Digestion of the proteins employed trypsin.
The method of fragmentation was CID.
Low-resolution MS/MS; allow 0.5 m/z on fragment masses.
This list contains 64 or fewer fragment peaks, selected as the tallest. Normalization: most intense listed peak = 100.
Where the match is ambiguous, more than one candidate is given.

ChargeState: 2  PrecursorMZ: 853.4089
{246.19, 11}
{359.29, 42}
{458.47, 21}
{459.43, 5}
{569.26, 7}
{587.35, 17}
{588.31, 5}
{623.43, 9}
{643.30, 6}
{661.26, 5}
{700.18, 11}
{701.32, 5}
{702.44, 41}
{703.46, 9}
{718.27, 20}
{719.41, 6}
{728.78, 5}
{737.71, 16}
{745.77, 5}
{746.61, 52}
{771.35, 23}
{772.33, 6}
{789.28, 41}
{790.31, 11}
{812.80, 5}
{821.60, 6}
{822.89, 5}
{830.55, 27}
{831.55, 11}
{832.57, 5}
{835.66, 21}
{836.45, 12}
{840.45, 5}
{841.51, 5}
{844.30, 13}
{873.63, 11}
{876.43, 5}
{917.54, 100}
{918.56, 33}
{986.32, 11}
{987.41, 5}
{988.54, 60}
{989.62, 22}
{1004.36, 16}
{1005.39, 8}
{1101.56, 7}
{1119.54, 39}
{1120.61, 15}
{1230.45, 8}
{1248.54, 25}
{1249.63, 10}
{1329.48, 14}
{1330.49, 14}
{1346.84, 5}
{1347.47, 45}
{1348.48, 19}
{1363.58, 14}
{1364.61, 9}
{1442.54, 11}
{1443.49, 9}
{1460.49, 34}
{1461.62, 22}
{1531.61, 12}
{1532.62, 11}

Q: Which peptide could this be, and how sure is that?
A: TLQDEMASQDEVIAR, 99%

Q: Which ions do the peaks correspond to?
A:
mz,ion
246.19,y2
359.29,y3
458.47,y4
569.26,b5-H2O
587.35,y5 or b5
700.18,b6-H2O
702.44,y6
703.46,y6 13C
718.27,b6
719.41,b6 13C
746.61,y13++
771.35,b7-H2O
789.28,b7
790.31,b7 13C
830.55,y7
831.55,y7 13C
844.30,p-H2O++
876.43,b8
917.54,y8
918.56,y8 13C
986.32,b9-H2O
988.54,y9
989.62,y9 13C
1004.36,b9
1005.39,b9 13C
1119.54,y10
1120.61,y10 13C
1248.54,b11 or y11
1329.48,b12-H2O
1330.49,b12-H2O 13C
1347.47,b12
1348.48,b12 13C
1363.58,y12
1364.61,y12 13C
1442.54,b13-H2O
1443.49,b13-H2O 13C
1460.49,b13
1461.62,b13 13C
1531.61,b14
1532.62,b14 13C